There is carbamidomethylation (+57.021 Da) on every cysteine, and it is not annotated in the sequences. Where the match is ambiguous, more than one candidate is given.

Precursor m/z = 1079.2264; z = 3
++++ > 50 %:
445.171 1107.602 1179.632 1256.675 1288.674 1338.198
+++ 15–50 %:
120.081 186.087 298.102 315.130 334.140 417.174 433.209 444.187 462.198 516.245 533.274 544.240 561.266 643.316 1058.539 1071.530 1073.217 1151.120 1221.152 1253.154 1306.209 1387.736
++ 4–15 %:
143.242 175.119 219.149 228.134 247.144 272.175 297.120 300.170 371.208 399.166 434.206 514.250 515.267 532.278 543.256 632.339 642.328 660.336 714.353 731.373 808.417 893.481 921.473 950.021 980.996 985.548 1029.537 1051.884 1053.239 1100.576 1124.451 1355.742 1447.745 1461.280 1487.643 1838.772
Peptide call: QGEFVVAM[Oxidation]GSPFALQNTITSGIVSSAQRPAR
P(correct): 90%
Mods: oxidation on M8 | Theoretical neutral mass: 3234.6455 Da | Intensity explained: 79% | Bond coverage: 13 of 30 | Source protein: Serine protease HTRA2, mitochondrial (HTRA2, O43464) | Location: 253-283 | Protein's organism: Homo sapiens | Observed mass: 3234.657 Da | Stretches of unproven order: Q1-G2, P11-F12, Q15-A30
What each peak is: 120.08: immonium F, 175.12: y(1), 186.09: b(2), 219.15: int FV-CO, 247.14: int FV, 297.12: b(3)-H2O, 298.10: b(3)-NH3, 315.13: b(3), 334.14: int GEF, 433.21: int GEFV, 434.21: a(4), 444.19: b(4)-H2O, 445.17: b(4)-NH3, 462.20: b(4), 533.27: a(5), 543.26: b(5)-H2O, 544.24: b(5)-NH3, 561.27: b(5), 632.34: a(6), 642.33: b(6)-H2O, 643.32: b(6)-NH3, 660.34: b(6), 714.35: b(7)-NH3, 731.37: b(7), 893.48: y(17)^2, 950.02: y(18)^2, 985.55: y(19)^2, 1073.22: p-H2O^3, 1107.60: y(21)^2, 1151.12: y(22)^2, 1179.63: y(23)^2, 1221.15: y(24)-CH4SO^2, 1253.15: y(24)^2, 1256.68: y(25)-CH4SO^2, 1288.67: y(25)^2, 1306.21: y(26)-CH4SO^2, 1338.20: y(26)^2, 1355.74: y(27)-CH4SO^2, 1387.74: y(27)^2, 1461.28: y(28)^2

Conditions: Taxonomy: Homo sapiens. Experimental condition: strain: SUM159; material: cancer cells; resistance: MZ1-resistant; extract: total proteome. For digestion, trypsin was used. Precursors were fragmented using HCD.